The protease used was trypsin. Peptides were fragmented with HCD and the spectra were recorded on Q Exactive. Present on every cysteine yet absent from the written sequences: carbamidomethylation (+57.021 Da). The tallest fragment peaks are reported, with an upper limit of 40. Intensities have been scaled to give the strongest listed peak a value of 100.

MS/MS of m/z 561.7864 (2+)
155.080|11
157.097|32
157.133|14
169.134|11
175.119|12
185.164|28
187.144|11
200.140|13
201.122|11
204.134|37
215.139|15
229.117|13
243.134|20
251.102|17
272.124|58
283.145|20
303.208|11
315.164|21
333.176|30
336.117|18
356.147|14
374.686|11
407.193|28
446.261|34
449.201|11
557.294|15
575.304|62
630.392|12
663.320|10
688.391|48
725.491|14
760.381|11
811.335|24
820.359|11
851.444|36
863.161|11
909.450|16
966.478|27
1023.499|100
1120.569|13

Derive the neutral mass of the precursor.
Taking the proton mass 1.00728 off the m/z and then multiplying by 2 gives 1121.558 Da.

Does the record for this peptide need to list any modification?
Nope.

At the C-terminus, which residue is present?
Lysine (K).

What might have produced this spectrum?
VGDYIEIEGK (prob. 0.99)

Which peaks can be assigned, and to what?
* 1023.499 = y(9)
* 575.304 = y(5)
* 272.124 = b(3)
* 688.391 = y(6)
* 204.134 = y(2)
* 851.444 = y(7)
* 446.261 = y(4)
* 157.097 = b(2)
* 333.176 = y(3)
* 966.478 = y(8)
* 315.164 = y(3)-H2O
* 243.134 = internal IE
* 336.117 = internal GDY
* 557.294 = y(5)-H2O
* 215.139 = internal IE-CO
* 449.201 = internal GDYI

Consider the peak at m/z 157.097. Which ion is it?
For m/z 157.097, the assignment is b(2): the first 2 residues (VG), charge 1+.